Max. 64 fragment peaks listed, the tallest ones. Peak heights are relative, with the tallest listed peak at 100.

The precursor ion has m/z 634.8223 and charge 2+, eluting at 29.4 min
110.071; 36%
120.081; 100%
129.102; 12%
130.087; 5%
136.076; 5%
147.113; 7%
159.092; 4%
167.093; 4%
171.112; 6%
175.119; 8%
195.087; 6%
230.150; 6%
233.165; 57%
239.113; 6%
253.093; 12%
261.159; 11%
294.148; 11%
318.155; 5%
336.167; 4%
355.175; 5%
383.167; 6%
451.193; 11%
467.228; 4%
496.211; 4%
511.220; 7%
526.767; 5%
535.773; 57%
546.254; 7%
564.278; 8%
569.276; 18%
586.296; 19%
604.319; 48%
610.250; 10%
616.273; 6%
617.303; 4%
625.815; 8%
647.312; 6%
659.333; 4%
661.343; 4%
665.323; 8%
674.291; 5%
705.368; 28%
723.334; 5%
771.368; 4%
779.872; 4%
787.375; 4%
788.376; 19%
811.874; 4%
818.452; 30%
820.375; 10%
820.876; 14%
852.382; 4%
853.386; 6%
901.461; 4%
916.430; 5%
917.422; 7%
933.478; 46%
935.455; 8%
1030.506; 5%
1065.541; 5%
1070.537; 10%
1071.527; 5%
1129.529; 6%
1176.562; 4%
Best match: PTHDLTPGQFR (99%)
Calculated mass: 1267.6309 Da; Explained intensity: 60%; Residues the ladder does not order: P7-F10
Explained peaks:
110.071	imm H
120.081	imm F
171.112	a2
175.119	y1
239.113	internal TH
253.093	internal HD
294.148	y5-NH3++
318.155	b3-H2O
336.167	b3
451.193	b4
467.228	internal THDL
526.767	y9-H2O++
535.773	y9++
564.278	b5
586.296	y10++
604.319	y5
625.815	precursor-H2O++
647.312	b6-H2O
665.323	b6
705.368	y6
818.452	y7
933.478	y8
1070.537	y9

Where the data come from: Species sampled: Scophthalmus maximus. The sample: material: liver lipid droplets; time: 48 hours post-injection; treatment: PBS injection (control). Cleavage enzyme: trypsin. Fragmentation was carried out by HCD, with Q Exactive HF as the instrument.